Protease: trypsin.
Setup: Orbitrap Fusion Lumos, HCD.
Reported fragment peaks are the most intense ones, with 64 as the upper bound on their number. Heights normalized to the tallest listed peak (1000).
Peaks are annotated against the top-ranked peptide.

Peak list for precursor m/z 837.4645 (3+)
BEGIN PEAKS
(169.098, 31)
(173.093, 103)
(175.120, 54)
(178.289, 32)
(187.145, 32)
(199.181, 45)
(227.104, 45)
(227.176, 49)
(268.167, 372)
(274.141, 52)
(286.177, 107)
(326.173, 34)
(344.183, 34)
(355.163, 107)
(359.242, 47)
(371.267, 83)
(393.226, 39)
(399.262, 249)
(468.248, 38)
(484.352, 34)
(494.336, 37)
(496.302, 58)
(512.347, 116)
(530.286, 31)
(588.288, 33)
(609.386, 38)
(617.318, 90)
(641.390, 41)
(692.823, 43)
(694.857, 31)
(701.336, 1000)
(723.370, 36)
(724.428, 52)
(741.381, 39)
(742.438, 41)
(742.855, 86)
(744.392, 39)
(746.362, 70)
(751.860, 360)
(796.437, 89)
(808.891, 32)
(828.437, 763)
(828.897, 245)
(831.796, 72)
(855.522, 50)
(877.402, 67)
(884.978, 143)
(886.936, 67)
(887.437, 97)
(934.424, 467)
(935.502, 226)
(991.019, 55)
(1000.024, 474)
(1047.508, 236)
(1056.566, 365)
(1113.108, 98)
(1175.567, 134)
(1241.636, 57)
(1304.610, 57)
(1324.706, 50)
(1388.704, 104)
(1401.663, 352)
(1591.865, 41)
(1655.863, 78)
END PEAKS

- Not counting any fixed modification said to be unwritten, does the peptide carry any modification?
  Yes, it has oxidation on M14.

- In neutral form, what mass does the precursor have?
  Multiplying (m/z − 1.00728) by 3 gives a neutral mass of 2509.372 Da.

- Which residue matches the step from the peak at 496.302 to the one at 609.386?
  The residue matching the gap of 113.084 is leucine or isoleucine (L/I), residue mass 113.084.

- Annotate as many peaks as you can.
  PA internal 169.098 | b2 173.093 | y1 175.120 | LL-CO internal 199.181 | LL internal 227.176 | b3-H2O 268.167 | b3 286.177 | IET-H2O internal 326.173 | IET internal 344.183 | y3 359.242 | a4 371.267 | b4 399.262 | a5 484.352 | b5-H2O 494.336 | y4 496.302 | b5 512.347 | y5 609.386 | b6 641.390 | y11++ 694.857 | b7-H2O 724.428 | b7 742.438 | y12++ 744.392 | y14-CH4SO++ 796.437 | y14++ 828.437 | precursor-NH3+++ 831.796 | b8 855.522 | y15++ 884.978 | y16++ 935.502 | y17-H2O++ 991.019 | y17++ 1000.024 | y18++ 1056.566 | y19++ 1113.108 | y10 1241.636 | y11-CH4SO 1324.706 | y11 1388.704 | y14-CH4SO 1591.865 | y14 1655.863

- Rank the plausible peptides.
  - ATLLIETLPAVFQM[+15.9949]DEILHALR (99%)